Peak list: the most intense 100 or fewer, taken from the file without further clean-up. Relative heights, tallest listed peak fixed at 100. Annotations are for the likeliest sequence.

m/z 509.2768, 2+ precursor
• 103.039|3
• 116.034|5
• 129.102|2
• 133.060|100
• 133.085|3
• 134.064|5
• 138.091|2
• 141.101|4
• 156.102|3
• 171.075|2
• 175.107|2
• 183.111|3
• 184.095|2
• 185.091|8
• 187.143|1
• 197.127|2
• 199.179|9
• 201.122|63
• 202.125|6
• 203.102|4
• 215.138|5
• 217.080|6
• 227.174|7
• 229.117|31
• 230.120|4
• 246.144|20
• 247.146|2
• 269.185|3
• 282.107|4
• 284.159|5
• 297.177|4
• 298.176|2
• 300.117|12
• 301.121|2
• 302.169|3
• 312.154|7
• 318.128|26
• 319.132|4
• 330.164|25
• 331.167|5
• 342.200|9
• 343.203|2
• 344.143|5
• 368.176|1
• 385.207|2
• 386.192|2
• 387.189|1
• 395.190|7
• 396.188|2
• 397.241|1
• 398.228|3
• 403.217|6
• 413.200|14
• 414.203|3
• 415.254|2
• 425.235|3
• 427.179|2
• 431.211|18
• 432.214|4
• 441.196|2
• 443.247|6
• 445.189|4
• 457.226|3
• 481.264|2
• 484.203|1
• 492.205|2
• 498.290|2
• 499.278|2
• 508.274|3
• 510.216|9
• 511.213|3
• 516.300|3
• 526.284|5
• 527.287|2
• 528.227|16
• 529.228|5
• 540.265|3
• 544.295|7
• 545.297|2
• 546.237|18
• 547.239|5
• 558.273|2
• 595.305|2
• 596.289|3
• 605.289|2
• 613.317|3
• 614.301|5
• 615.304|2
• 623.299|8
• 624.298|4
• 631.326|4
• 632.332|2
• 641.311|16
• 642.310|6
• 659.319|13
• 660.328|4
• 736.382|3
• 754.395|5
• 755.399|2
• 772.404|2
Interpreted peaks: y1 +N at 133.06 | y2 +I at 246.14 | b2 +DL at 229.12 | b3 +T at 330.16 | b4 +T at 431.21 | b5 +D at 546.24 | b6 +L at 659.32 | b7 +I at 772.40 | y1-NH3 at 116.03 | y3-NH3 at 342.20 | b3-H2O at 312.15 | b4-H2O at 413.20 | b5-H2O at 528.23 | b6-H2O at 641.31 | b7-H2O at 754.40 | a2 at 201.12 | a3 at 302.17 | a4 at 403.22 | a6 at 631.33 | internal-TT-CO at 175.11 | internal-TT-H2O at 185.09 | internal-LT-CO at 187.14 | internal-LT-H2O at 197.13 | internal-LI-CO at 199.18 | internal-TT at 203.10 | internal-LT at 215.14 | internal-TD at 217.08 | internal-LI at 227.17 | internal-TTD-H2O at 300.12 | internal-TTD at 318.13 | internal-TDLI at 443.25 | y1 iso1 at 134.06 | a2 iso1 at 202.13 | b2 iso1 at 230.12 | y2 iso1 at 247.15 | internal-TTD-H2O iso1 at 301.12 | internal-TTD iso1 at 319.13 | b3 iso1 at 331.17 | y3-NH3 iso1 at 343.20 | b4-H2O iso1 at 414.20 | b4 iso1 at 432.21 | b5-H2O iso1 at 529.23 | b5 iso1 at 547.24 | a6 iso1 at 632.33 | b6-H2O iso1 at 642.31 | b6 iso1 at 660.33 | b7-H2O iso1 at 755.40
Match: DLTTDLIIN
Confidence: 0.99
Monoisotopic mass: 1016.5390 Da; Backbone bonds with an ion: 7 of 8; Protein match: Large ribosomal subunit protein bL17 (rplQ, P20277); Residues: 19-27; Organism: Bacillus subtilis; Neutral mass: 1016.539 Da; Peptide ends: one end was not made by the enzyme; Residues whose order the peaks leave open: D1-L2

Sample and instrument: Material from Bacillus subtilis subsp. subtilis str. 168 was analysed. Proteins were cut into peptides with trypsin. Dissociation method: HCD.